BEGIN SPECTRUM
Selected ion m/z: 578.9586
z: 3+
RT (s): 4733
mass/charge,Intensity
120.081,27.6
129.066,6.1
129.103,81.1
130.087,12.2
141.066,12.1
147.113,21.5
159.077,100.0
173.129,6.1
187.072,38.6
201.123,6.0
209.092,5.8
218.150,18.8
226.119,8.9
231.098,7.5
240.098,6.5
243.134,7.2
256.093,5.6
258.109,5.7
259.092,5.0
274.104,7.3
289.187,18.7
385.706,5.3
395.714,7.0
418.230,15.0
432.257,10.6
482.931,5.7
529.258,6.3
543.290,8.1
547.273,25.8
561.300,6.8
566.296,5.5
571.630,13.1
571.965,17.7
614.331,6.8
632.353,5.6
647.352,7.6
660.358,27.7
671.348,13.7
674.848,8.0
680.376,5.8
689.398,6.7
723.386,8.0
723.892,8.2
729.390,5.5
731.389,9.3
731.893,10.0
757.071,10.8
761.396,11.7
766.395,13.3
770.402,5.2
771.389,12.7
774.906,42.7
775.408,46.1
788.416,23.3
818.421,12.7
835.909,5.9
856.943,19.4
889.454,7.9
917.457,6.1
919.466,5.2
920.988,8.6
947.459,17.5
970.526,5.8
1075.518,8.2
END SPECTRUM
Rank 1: DASLRQFEQLEEAAK - 99%
Modifications: none | Elemental formula: C74H119N21O27 | Calculated mass: 1733.8584 Da | Matched intensity: 75% | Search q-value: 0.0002 | Protein's organism: Trichoplusia ni | Precursor neutral mass: 1733.854 Da
Marked peaks: 159.077 -> a(2), 129.103 -> y(1)-H2O, 775.408 -> y(13)²⁺ M+1, 774.906 -> y(13)²⁺, 187.072 -> b(2), 660.358 -> y(6), 120.081 -> Imm-F, 547.273 -> y(5), 788.416 -> y(7), 147.113 -> y(1), 218.150 -> y(2), 289.187 -> y(3), 947.459 -> b(8), 418.230 -> y(4), 671.348 -> b(6), 766.395 -> y(13)-NH3²⁺, 771.389 -> y(7)-NH3, 818.421 -> b(7), 130.087 -> y(1)-NH3, 731.893 -> y(12)²⁺ M+1, 731.389 -> y(12)²⁺, 1075.518 -> b(9), 543.290 -> b(5), 674.848 -> y(11)²⁺, 231.098 -> EE-CO internal, 274.104 -> b(3), 243.134 -> LE internal, 240.098 -> EQ-H2O internal, 529.258 -> y(5)-H2O, 917.457 -> y(8), 201.123 -> y(2)-NH3, 258.109 -> EQ internal, 256.093 -> b(3)-H2O, 385.706 -> y(7)-H2O²⁺, 770.402 -> y(7)-H2O, 919.466 -> a(8), 259.092 -> EE internal

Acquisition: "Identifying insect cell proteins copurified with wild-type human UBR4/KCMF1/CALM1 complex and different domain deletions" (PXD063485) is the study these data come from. Origin (species): Trichoplusia ni. Experimental condition: strain: High Five cells; material: purified recombinant human UBR4/KCMF1/CALM1 complex with copurified insect proteins; extract: HisTrap affinity and size-exclusion purification. The proteins were cleaved with Asp-N. The spectra come from Orbitrap Exploris 480, and fragmentation was by HCD.